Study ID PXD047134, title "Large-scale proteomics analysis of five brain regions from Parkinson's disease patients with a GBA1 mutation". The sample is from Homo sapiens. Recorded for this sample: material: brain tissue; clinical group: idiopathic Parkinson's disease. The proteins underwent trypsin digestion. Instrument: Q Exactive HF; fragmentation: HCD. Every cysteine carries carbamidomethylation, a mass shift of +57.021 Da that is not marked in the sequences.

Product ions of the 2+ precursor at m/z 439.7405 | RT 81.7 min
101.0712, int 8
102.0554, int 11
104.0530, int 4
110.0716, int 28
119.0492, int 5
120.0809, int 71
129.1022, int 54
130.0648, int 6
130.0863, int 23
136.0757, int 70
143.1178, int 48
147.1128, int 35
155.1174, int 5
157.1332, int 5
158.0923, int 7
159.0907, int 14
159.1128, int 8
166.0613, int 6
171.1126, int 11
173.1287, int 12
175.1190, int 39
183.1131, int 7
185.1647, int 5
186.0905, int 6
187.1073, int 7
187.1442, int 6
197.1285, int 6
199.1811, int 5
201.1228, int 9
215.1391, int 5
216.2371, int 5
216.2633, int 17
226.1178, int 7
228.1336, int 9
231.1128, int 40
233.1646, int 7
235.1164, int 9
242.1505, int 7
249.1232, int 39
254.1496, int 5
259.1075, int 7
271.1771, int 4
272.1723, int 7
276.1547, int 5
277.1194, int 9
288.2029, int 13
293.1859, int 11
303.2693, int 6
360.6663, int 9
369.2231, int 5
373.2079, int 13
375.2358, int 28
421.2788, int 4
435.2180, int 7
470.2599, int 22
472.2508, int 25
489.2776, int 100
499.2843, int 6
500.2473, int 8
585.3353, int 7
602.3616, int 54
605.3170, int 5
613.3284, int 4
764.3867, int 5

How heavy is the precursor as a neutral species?
It is 877.466 Da, since (m/z − 1.00728) × 2 gives that value.

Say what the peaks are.
175.1190  y1 +R
288.2029  y2 +L
375.2358  y3 +S
489.2776  y4 +N
602.3616  y5 +I
277.1194  b2 +EF
158.0923  y1-NH3
271.1771  y2-NH3
472.2508  y4-NH3
585.3353  y5-NH3
259.1075  b2-H2O
102.0554  a1
249.1232  a2
173.1287  internal SL-CO
183.1131  internal SL-H2O
201.1228  internal SL
228.1336  internal IN
120.0809  Imm-F

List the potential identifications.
{"EFINSLR": "98%"}

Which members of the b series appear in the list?
b2.

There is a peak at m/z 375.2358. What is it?
The peak at m/z 375.2358 is assigned to y3, which represents the last 3 residues (SLR), charge 1+.

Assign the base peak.
At m/z 489.2776 the ion is y4, which denotes the last 4 residues (NSLR), charge 1+.

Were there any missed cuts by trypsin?
Count: 0.